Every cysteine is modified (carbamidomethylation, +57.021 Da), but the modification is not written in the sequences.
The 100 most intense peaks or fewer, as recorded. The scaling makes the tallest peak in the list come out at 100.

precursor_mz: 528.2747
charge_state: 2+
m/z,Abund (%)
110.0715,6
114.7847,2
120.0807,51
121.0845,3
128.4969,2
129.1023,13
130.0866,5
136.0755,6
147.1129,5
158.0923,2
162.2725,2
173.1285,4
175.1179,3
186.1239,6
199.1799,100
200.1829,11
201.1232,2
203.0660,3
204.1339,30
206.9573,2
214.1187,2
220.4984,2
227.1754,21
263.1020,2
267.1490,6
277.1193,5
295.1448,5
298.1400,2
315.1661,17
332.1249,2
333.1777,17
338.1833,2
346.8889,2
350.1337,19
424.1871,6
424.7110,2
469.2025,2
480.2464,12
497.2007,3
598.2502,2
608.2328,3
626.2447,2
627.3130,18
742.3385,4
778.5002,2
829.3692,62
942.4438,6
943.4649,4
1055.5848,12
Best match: LLSDFFEGK
Confidence in the match: 0.99
PTMs: none | Chemical formula: C50H74N10O15 | Calculated monoisotopic mass: 1054.5335 Da | Mass error: +1.3 ppm | Matched intensity: 86% | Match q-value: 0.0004
Fragment matches:
y1: 147.11
y2: 204.13
y3: 333.18
y4: 480.25
y5: 627.31
y6: 742.34
y7: 829.37
b2: 227.18
y1-H2O: 129.10
y1-NH3: 130.09
y2-H2O: 186.12
y3-H2O: 315.17
a2: 199.18
int(LS-CO): 173.13
int(LS): 201.12
int(SD): 203.07
int(DF): 263.10
int(FF-CO): 267.15
int(FE): 277.12
int(FF): 295.14
int(SDF-H2O): 332.12
int(SDF): 350.13
int(FFE): 424.19
int(SDFF): 497.20
immonium F: 120.08
immonium F 13C: 121.08
a2 13C: 200.18

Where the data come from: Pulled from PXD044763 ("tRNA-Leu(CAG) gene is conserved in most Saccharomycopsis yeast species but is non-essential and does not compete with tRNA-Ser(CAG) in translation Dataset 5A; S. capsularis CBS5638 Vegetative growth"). Biological source: Saccharomycopsis capsularis. Cells scraped from YPD agar; Preomics iST lysis, LysC/trypsin digestion, with or without iST column fractionation; C18 nanoLC (60 or 180 min gradient) on Q Exactive, data-dependent top-12 HCD. Sample details: strain: CBS5638; material: cells; time: 3 days (vegetative growth); medium: YPD agar. Protease used: trypsin. MS used: Q Exactive. Note that fragments of known charge are reported as if singly charged.